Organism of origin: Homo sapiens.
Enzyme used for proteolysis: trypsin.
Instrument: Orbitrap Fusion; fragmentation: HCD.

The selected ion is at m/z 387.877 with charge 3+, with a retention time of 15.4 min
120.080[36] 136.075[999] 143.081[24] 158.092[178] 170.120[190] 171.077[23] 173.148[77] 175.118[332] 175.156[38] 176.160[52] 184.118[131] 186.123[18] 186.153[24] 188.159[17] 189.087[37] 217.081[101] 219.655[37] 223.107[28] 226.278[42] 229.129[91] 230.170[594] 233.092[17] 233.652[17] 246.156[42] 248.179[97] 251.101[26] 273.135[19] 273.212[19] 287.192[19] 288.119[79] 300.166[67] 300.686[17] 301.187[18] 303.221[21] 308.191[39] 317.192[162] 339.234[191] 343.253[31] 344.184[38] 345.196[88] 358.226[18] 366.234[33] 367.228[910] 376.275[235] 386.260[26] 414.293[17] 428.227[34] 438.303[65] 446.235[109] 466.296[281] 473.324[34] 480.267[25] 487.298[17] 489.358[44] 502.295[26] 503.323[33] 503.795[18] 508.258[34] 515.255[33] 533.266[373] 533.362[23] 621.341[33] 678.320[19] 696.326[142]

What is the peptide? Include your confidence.
[+229.1629]-HVYSEAAR [99%]

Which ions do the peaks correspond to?
| m/z | ion |
|---|---|
| 136.075 | immonium Y |
| 143.081 | int. AA |
| 158.092 | y(1)-NH3 |
| 175.118 | y(1) |
| 184.118 | b(1) 2+ |
| 189.087 | int. SE-CO |
| 217.081 | int. SE |
| 223.107 | int. YS-CO |
| 229.129 | y(2)-NH3 |
| 230.170 | whole tag |
| 233.092 | int. YS-H2O |
| 233.652 | b(2) 2+ |
| 246.156 | y(2) |
| 251.101 | int. YS |
| 288.119 | int. SEA |
| 300.166 | y(3)-NH3 |
| 317.192 | y(3) |
| 339.234 | a(1) |
| 367.228 | b(1) |
| 428.227 | y(4)-H2O |
| 438.303 | a(2) |
| 446.235 | y(4) |
| 466.296 | b(2) |
| 515.255 | y(5)-H2O |
| 533.266 | y(5) |
| 678.320 | y(6)-H2O |
| 696.326 | y(6) |

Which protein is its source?
N-acetylgalactosamine kinase (GALK2, Q01415), residues 334 to 341.